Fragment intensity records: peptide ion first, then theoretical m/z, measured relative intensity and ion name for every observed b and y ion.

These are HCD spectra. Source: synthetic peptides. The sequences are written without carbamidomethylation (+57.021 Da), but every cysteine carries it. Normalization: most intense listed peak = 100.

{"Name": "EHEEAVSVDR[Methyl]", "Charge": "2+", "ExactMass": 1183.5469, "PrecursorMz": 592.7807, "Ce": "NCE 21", "msms": [[189.135, 17, "y1+"], [267.109, 64, "b2+"], [304.162, 6, "y2+"], [396.151, 24, "b3+"], [403.230, 5, "y3+"], [490.262, 44, "y4+"], [525.194, 18, "b4+"], [528.259, 32, "y9++"], [589.330, 29, "y5+"], [596.231, 13, "b5+"], [660.367, 29, "y6+"], [695.299, 21, "b6+"], [789.410, 34, "y7+"], [918.453, 100, "y8+"], [996.427, 4, "b9+"]]}

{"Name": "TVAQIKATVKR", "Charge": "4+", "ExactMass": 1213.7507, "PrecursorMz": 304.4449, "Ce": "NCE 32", "msms": [[175.119, 100, "y1+"], [252.169, 4, "y4++"], [287.687, 3, "y5++"], [303.214, 30, "y2+"], [338.885, 5, "y9+++"], [351.735, 20, "y6++"], [402.282, 20, "y3+"], [408.277, 11, "y7++"], [503.330, 42, "y4+"], [507.825, 10, "y9++"], [574.367, 98, "y5+"], [702.462, 54, "y6+"], [815.546, 20, "y7+"]]}

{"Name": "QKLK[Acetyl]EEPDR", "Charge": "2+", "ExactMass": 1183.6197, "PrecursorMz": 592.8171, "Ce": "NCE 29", "msms": [[175.119, 45, "y1+"], [257.161, 6, "b2+"], [370.245, 21, "b3+"], [387.199, 58, "y3+"], [408.198, 5, "y6++"], [464.740, 10, "y7++"], [516.241, 40, "y4+"], [528.788, 25, "y8++"], [540.350, 3, "b4+"], [645.284, 66, "y5+"], [798.436, 4, "b6+"], [815.389, 69, "y6+"], [928.473, 100, "y7+"], [1010.515, 4, "b8+"], [1056.568, 1, "y8+"]]}